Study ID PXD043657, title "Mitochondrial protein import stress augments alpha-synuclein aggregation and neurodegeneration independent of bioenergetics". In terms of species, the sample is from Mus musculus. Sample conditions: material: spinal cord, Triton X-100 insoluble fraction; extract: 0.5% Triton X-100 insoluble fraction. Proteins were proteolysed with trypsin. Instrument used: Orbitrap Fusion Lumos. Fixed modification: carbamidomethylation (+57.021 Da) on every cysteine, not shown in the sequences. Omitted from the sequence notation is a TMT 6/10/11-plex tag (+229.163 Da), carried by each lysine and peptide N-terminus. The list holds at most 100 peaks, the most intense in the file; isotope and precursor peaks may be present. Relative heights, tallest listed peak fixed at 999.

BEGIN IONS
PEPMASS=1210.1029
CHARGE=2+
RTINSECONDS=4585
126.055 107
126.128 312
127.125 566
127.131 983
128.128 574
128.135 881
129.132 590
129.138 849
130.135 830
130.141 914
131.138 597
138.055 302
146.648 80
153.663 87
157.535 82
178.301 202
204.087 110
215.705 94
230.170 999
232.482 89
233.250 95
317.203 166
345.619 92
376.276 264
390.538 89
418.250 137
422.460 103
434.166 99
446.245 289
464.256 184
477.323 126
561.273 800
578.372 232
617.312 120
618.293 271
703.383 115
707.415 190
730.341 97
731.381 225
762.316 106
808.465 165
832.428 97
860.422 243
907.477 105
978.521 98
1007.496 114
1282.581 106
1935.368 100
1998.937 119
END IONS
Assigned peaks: 376.276 is y1 +K | 477.323 is y2 +T | 578.372 is y3 +T | 707.415 is y4 +E | 808.465 is y5 +T | 317.203 is b1 +S | 446.245 is b2 +E | 561.273 is b3 +N[+0.9840] | 618.293 is b4 +G | 731.381 is b5 +L | 860.422 is b6 +E | 1007.496 is b7 +F | 418.250 is a2 | 703.383 is a5 | 832.428 is a6 | 230.170 is whole tag | 126.128 is reporter ion | 127.125 is reporter ion | 127.131 is reporter ion | 128.128 is reporter ion | 128.135 is reporter ion | 129.132 is reporter ion | 129.138 is reporter ion | 130.135 is reporter ion | 130.141 is reporter ion | 131.138 is reporter ion
Rank 1: SEN[+0.9840]GLEFTSSGSANTETTK
Confidence in the match: secure, 99%
Elemental formula: C95[13C]8H165N23[15N]2O41; Intensity explained: 81%; Bond coverage: 12 of 18; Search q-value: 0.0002; Protein match: Non-selective voltage-gated ion channel VDAC1 (Vdac1, Q60932); Species: Mus musculus; Observed mass: 2418.191 Da; Order not shown by the fragments: T8-N14